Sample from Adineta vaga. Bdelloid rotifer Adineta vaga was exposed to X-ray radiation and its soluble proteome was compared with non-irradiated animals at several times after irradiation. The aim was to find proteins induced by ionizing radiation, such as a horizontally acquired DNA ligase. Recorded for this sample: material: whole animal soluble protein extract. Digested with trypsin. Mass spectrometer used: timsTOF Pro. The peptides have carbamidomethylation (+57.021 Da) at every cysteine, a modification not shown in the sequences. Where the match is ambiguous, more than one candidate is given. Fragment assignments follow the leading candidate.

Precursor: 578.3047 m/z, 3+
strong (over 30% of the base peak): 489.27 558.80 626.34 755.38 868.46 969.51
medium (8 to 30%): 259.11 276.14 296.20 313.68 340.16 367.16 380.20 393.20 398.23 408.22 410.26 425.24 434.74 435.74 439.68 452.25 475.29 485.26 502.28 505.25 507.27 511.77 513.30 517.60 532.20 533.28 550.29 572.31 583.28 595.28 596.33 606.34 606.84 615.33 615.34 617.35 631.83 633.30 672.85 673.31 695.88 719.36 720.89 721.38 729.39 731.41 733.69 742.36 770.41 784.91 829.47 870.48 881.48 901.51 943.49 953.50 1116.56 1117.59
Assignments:
489.27  y4
626.34  y5
313.68  y5++
755.38  y6
868.46  y7
434.74  y7++
969.51  y8
485.26  y8++
1116.56  y9
558.80  y9++
615.33  y10++
672.85  y11++
729.39  y12++
276.14  b2
606.34  y10-H2O++
784.91  y13-NH3++
259.11  b2-NH3
572.31  precursor-H2O+++
380.20  internal LEH
475.29  internal IFTL
606.84  y10-H2O++ isotope
Possible identities:
  FQLDIFTLEHNSLR, 0.99
Mods: none
Molecular formula: C79H121N21O23
Monoisotopic mass: 1731.8944 Da
Bond coverage: 9 of 13
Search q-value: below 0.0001
Precursor neutral mass: 1731.892 Da
Order not fixed by the main ion series: F1-Q2, N11-R14